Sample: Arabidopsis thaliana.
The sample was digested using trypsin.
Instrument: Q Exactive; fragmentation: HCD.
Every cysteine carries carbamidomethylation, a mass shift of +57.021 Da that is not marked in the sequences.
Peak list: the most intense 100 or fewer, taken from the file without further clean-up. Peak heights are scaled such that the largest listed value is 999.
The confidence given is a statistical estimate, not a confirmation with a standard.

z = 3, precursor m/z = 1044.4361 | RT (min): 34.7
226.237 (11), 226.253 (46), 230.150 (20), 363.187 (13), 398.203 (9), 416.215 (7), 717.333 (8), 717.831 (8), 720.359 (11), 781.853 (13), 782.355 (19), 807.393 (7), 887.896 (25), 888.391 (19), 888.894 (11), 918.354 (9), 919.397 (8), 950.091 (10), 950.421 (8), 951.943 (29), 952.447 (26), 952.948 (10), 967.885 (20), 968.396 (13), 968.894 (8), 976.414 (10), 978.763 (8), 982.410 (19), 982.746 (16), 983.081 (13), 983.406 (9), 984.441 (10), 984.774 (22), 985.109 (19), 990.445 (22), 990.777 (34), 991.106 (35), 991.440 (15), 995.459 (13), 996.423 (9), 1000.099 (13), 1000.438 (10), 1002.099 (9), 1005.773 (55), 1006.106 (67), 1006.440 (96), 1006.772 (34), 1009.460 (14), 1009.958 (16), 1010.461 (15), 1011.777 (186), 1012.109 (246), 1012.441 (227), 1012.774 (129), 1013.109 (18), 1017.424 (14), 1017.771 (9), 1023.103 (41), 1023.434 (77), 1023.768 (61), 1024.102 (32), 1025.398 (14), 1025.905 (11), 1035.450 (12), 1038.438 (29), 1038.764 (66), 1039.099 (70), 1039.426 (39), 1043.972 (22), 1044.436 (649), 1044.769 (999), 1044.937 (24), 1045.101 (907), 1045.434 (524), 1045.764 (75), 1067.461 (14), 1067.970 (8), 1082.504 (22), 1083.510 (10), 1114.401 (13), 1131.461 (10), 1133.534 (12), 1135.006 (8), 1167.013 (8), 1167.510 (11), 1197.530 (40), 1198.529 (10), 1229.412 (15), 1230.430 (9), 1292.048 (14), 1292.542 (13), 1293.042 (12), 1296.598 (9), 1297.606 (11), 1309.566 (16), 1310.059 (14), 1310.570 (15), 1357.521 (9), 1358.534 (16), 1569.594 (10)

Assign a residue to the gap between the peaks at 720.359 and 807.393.
The step is 87.034; serine (S) has residue mass 87.032 and matches it.

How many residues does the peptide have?
Its length is 28 residues.

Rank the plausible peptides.
1. GETKSS[Phospho]EAEDDKPDEHVDSSTSPM[Oxidation]LSEK (high)

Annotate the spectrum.
230.150,int. TK
363.187,y3
398.203,b4-H2O
416.215,b4
717.333,y13++
717.831,y13++ isotope
720.359,y6
781.853,y14++
782.355,y14++ isotope
807.393,y7
887.896,y16++
888.391,y16++ isotope
888.894,y16++ 2nd isotope
918.354,b16++
951.943,y17++
952.447,y17++ isotope
952.948,y17++ 2nd isotope
967.885,b17++
976.414,b18-H3PO4++
982.410,y26+++
982.746,y26+++ isotope
983.081,y26+++ 2nd isotope
1009.460,y18++
1009.958,y18++ isotope
1010.461,y18++ 2nd isotope
1011.777,precursor-H3PO4+++
1012.109,precursor-H3PO4+++ isotope
1012.441,precursor-H3PO4+++ 2nd isotope
1012.774,precursor-H3PO4+++ 3rd isotope
1023.103,precursor-CH4SO+++
1023.434,precursor-CH4SO+++ isotope
1023.768,precursor-CH4SO+++ 2nd isotope
1024.102,precursor-CH4SO+++ 3rd isotope
1025.398,b18++
1025.905,b18++ isotope
1038.438,precursor-H2O+++
1038.764,precursor-NH3+++
1039.099,precursor-NH3+++ isotope
1039.426,precursor-NH3+++ 2nd isotope
1044.436,precursor+++
1044.769,precursor+++ isotope
1045.101,precursor+++ 2nd isotope
1045.434,precursor+++ 3rd isotope
1082.504,y10
1083.510,y10 isotope
1114.401,b10
1133.534,y11-CH4SO
1135.006,y21-CH4SO++
1167.013,y21++
1167.510,y21++ isotope
1197.530,y11
1198.529,y11 isotope
1229.412,b11
1296.598,y12
1297.606,y12 isotope
1309.566,y24-H3PO4++
1310.059,y24-H3PO4++ isotope
1310.570,y24-H3PO4++ 2nd isotope
1357.521,b12
1358.534,y24++
1569.594,b14